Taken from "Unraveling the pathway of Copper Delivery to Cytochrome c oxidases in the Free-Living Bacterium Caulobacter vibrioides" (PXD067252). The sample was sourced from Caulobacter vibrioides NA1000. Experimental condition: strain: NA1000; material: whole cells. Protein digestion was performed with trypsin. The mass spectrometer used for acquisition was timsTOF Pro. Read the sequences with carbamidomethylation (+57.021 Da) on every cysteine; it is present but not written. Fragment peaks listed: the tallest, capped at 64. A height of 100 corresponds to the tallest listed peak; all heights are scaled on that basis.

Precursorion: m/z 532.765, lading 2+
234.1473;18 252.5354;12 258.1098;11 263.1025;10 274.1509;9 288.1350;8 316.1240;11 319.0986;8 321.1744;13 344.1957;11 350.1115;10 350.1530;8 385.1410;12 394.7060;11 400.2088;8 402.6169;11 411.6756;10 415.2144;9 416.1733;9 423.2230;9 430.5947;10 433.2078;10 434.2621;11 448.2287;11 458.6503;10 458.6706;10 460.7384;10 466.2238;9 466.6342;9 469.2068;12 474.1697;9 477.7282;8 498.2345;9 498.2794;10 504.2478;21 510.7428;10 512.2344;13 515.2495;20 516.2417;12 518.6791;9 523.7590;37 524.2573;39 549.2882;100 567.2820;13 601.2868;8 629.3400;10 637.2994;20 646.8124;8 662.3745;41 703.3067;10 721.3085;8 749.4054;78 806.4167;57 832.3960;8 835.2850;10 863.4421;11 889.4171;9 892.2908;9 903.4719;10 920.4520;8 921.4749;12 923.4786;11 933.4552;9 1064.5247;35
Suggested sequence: GSGGGSIN[Deamidated]LSSK (99%)
Modified residues: deamidation on N8; Intensity explained: 55%; Protein match: TonB-dependent receptor (CCNA_00028, A0A0H3C5S7); Organism: Caulobacter vibrioides; Neutral mass: 1063.515 Da; Order taken from the database: S11-K12
Ions assigned: 234.1473 y2; 316.1240 b5; 321.1744 y3; 385.1410 b6-18; 394.7060 y8-18^2+; 423.2230 y9-18^2+; 434.2621 y4; 460.7384 y10^2+; 498.2345 b7-18; 504.2478 y11^2+; 516.2417 b7; 523.7590 parent-18^2+; 524.2573 parent-17^2+; 549.2882 y5; 662.3745 y6; 749.4054 y7; 806.4167 y8; 863.4421 y9; 920.4520 y10; 1064.5247 parent